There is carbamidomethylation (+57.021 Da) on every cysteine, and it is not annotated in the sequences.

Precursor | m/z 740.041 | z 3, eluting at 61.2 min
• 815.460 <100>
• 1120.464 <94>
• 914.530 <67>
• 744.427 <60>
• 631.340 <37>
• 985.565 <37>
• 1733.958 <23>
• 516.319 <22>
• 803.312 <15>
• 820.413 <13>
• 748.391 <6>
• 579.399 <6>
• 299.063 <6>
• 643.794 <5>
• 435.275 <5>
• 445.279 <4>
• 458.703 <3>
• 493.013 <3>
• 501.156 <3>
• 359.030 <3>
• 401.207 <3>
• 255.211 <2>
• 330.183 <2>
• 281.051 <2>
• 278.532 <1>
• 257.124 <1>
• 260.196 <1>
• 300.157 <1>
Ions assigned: y8 (815.46) | b11 (1120.46) | y9 (914.53) | y7 (744.43) | y6 (631.34) | y10 (985.57) | y5 (516.32) | b8-H2O (803.31) | y4 (445.28) | AGQ internal (257.12) | y2 (260.20) | IAD internal (300.16)
Possible identities:
  SGETEDTTIADLAVALDAGQIK, probability 90%
Calculated mass: 2217.1012 Da | Explained intensity: 84% | Bond coverage: 9 of 21 | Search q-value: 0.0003 | From protein: Enolase (eno, A0AAI8ZJK3) | Species: Clavibacter nebraskensis | Order taken from the database: S1-D11, G19-Q20, I21-K22

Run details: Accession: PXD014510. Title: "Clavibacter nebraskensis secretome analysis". Species of origin: Clavibacter nebraskensis NCPPB 2581. Secretomes of a highly aggressive and a weakly aggressive Clavibacter nebraskensis strain were compared after growth in host (corn) and non-host (tomato) xylem sap. The design crosses two strains with two xylem sap media, with biological replicates, analysed by bottom-up proteomics. Sample conditions: material: bacterial secretome; strain: DOAB232 (weakly aggressive); medium: tomato xylem sap (non-host). Digestion: trypsin. Note that the instrument was Q Exactive.